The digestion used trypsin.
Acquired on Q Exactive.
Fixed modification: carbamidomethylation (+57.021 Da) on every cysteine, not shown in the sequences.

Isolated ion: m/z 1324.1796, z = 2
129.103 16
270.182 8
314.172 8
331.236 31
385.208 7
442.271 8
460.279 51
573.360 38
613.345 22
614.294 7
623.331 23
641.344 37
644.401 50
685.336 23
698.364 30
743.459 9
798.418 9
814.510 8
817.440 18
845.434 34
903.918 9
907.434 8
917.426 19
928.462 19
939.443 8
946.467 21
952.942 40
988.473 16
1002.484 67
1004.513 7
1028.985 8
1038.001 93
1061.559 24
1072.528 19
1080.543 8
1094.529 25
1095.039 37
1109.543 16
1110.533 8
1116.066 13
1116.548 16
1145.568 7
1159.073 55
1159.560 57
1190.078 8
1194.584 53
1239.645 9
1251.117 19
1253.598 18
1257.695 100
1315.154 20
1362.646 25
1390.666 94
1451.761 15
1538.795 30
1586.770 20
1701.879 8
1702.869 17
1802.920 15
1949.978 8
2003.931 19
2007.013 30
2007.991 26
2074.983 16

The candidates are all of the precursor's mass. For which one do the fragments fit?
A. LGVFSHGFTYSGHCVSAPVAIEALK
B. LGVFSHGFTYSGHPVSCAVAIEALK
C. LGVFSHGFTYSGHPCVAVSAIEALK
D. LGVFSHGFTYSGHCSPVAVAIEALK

B, sequence LGVFSHGFTYSGHPVSCAVAIEALK. Compare the matched b and y ions: 31 for A, 35 for B, 29 for C and 33 for D.

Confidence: almost certain
Ions assigned:
* 129.103 = y1-H2O
* 270.182 = b3
* 314.172 = internal-AIE
* 331.236 = y3
* 385.208 = internal-AIEA
* 442.271 = y4-H2O
* 460.279 = y4
* 573.360 = y5
* 613.345 = a6
* 614.294 = internal-PVSCAV
* 623.331 = b6-H2O
* 641.344 = b6
* 644.401 = y6
* 698.364 = b7
* 743.459 = y7
* 814.510 = y8
* 817.440 = a8
* 845.434 = b8
* 917.426 = b17 2+
* 928.462 = b9-H2O
* 946.467 = b9
* 952.942 = b18 2+
* 1002.484 = b19 2+
* 1028.985 = b20-H2O 2+
* 1038.001 = b20 2+
* 1061.559 = y10
* 1072.528 = y20 2+
* 1094.529 = b21 2+
* 1095.039 = b21 2+ isotope
* 1109.543 = b10
* 1116.066 = y21 2+
* 1159.073 = b22 2+
* 1194.584 = b23 2+
* 1251.117 = b24 2+
* 1253.598 = b12
* 1257.695 = y12
* 1315.154 = precursor-H2O 2+
* 1390.666 = b13
* 1451.761 = y14
* 1538.795 = y15
* 1586.770 = b15
* 1701.879 = y16
* 1802.920 = y17
* 1949.978 = y18
* 2003.931 = b19
* 2007.013 = y19
* 2074.983 = b20